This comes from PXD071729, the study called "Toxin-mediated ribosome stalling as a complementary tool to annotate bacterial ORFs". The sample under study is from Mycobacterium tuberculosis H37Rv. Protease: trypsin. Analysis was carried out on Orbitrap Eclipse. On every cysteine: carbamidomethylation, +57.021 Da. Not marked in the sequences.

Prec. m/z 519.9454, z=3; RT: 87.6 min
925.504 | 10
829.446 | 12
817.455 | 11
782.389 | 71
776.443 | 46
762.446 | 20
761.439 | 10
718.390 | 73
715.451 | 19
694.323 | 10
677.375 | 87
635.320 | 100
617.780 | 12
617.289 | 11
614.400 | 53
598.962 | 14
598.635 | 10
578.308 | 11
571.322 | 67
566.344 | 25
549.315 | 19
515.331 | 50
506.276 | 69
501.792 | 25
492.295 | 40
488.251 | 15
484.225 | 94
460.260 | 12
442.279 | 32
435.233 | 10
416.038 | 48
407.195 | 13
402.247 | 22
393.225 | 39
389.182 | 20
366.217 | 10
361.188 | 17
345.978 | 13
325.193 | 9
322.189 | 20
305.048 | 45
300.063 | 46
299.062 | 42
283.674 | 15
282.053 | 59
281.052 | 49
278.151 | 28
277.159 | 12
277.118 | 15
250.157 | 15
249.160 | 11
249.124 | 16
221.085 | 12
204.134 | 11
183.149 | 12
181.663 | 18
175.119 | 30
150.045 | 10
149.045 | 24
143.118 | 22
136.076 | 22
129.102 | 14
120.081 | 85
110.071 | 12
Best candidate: ALHAVGQVFEAM[+15.9949]IR
Estimated confidence: almost certain
Other possibilities: none close
Modified residues: oxidation on M12; Chemical formula: C69H112N20O19S; Calculated mass: 1556.8133 Da; Source protein: Biotin-dependent acetyl-/propionyl-coenzyme A carboxylase beta6 subunit (accD6, P9WQH5); Protein's organism: Mycobacterium tuberculosis
Fragment assignments:
175.119: y1
506.276: y4
635.320: y5
782.389: y6
322.189: b3
393.225: b4
492.295: b5
549.315: b6
677.375: b7
776.443: b8
442.279: y4-64
571.322: y5-64
718.390: y6-64
817.455: y7-64
110.071: imm(H)
120.081: imm(F)